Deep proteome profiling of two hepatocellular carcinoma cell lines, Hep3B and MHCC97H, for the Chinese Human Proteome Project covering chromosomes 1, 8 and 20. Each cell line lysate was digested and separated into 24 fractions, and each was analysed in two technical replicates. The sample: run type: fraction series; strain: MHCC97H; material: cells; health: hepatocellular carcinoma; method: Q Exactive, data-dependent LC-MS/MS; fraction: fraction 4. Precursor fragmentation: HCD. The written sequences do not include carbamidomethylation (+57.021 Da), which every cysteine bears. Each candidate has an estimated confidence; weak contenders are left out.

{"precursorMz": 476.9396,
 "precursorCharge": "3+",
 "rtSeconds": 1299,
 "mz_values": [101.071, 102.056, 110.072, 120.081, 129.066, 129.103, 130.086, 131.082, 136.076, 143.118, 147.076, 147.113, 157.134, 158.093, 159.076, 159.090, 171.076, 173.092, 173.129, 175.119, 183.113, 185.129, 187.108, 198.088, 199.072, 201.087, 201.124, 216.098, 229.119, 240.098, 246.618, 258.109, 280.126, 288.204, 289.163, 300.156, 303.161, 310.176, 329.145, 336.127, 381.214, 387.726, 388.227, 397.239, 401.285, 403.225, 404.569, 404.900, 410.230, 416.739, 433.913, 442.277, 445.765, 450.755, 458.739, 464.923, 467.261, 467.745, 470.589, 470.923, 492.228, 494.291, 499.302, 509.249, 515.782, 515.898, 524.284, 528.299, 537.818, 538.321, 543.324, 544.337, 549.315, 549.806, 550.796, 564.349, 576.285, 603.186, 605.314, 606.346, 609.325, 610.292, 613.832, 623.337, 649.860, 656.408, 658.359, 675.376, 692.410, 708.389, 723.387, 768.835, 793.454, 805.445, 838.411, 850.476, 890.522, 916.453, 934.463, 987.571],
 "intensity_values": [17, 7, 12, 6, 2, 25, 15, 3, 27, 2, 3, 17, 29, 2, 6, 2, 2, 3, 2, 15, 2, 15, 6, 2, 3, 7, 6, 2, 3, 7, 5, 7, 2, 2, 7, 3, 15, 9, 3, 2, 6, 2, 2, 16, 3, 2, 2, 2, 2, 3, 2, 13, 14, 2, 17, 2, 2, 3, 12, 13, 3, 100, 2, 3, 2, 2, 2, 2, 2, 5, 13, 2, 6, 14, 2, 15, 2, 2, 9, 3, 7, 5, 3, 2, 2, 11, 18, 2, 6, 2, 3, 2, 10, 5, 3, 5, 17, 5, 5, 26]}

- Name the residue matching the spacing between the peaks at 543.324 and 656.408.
  That is a gap of 113.084, so it matches leucine or isoleucine (L/I) (residue mass 113.084).

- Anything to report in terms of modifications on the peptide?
  None to report.

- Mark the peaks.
  494.291 y9++; 157.134 a2; 987.571 y9; 658.359 y12++; 890.522 y8; 101.071 Q immonium; 397.239 y7++; 175.119 y1; 185.129 b2; 445.765 y8++; 549.806 y10-NH3++; 442.277 y4; 543.324 y5; 110.072 H immonium; 656.408 y6; 102.056 E immonium; 258.109 internal EQ; 240.098 internal EQ-H2O; 201.087 internal AE; 549.315 y10-H2O++; 329.145 internal AEQ; 613.832 y11-H2O++; 173.092 internal AE-CO; 288.204 y2; 388.227 y7-H2O++; 158.093 y1-NH3

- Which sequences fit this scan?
  1. IAEQPPHLTPGIR: very likely, 90%